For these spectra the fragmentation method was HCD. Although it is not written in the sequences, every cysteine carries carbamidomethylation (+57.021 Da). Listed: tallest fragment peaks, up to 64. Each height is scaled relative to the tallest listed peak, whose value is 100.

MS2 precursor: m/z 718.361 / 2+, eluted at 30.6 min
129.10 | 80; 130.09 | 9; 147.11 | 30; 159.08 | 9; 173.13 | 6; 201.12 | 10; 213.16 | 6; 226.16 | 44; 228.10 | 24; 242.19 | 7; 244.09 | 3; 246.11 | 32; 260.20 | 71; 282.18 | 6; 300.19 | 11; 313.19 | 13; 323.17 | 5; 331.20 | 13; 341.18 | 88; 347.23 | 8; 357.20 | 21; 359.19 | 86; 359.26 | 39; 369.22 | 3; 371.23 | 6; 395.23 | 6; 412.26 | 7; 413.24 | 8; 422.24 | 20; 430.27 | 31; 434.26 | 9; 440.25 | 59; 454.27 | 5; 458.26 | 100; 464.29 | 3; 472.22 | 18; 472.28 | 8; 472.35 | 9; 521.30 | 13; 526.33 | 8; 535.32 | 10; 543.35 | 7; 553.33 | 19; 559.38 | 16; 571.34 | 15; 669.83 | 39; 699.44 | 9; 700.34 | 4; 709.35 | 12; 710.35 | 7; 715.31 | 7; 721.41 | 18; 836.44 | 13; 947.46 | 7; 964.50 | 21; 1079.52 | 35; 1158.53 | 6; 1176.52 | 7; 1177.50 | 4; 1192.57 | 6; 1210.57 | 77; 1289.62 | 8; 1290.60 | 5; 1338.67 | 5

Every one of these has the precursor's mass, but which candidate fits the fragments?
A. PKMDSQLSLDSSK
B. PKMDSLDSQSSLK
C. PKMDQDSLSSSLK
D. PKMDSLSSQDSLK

C

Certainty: near certain
Fragment matches: 147.11 -> y1; 260.20 -> y2; 347.23 -> y3; 434.26 -> y4; 521.30 -> y5; 721.41 -> y7; 836.44 -> y8; 964.50 -> y9; 1079.52 -> y10; 1210.57 -> y11; 1338.67 -> y12; 669.83 -> y12 2+; 226.16 -> b2; 357.20 -> b3; 472.22 -> b4; 715.31 -> b6; 1176.52 -> b11; 1289.62 -> b12; 129.10 -> y1-H2O; 130.09 -> y1-NH3; 242.19 -> y2-H2O; 947.46 -> y9-NH3; 709.35 -> precursor-H2O 2+